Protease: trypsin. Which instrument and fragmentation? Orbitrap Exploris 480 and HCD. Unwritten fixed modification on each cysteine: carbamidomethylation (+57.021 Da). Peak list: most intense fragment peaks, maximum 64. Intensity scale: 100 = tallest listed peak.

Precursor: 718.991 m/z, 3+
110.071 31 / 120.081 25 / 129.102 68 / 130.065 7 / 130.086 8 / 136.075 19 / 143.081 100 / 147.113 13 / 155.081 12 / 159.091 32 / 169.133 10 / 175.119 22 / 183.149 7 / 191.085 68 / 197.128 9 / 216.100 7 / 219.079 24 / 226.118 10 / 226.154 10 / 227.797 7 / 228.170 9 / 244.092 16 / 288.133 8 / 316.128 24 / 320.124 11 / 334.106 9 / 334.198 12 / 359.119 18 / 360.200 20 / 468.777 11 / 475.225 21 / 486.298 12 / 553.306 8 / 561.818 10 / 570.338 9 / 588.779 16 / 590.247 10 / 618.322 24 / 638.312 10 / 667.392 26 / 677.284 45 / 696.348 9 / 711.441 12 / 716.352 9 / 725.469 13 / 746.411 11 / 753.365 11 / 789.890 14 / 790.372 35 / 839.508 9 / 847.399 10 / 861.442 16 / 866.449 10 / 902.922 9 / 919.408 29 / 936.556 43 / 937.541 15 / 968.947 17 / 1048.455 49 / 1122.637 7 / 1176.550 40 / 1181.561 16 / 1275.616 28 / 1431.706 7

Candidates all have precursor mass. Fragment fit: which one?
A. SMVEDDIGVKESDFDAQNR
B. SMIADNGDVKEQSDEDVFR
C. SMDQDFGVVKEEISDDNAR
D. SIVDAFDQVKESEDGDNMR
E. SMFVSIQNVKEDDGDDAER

Candidate C: SMDQDFGVVKEEISDDNAR. Matched ions (b and y): 4 for A, 3 for B, 19 for C, 1 for D and 3 for E.

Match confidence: very high, 99%
Peak labels: 191.085 is a2 | 1048.455 is y9 | 677.284 is y6 | 1176.550 is y10 | 790.372 is y7 | 919.408 is y8 | 1275.616 is y11 | 120.081 is immonium F | 219.079 is b2 | 175.119 is y1 | 475.225 is y4 | 360.200 is y3 | 359.119 is internal DQD | 968.947 is y17++ | 244.092 is internal DQ | 588.779 is y10++ | 789.890 is y14++ | 320.124 is internal DFG | 847.399 is y15++ | 590.247 is y5 | 638.312 is y11++ | 228.170 is internal VK | 902.922 is y16-NH3++ | 716.352 is y13++ | 334.106 is b3 | 1431.706 is y13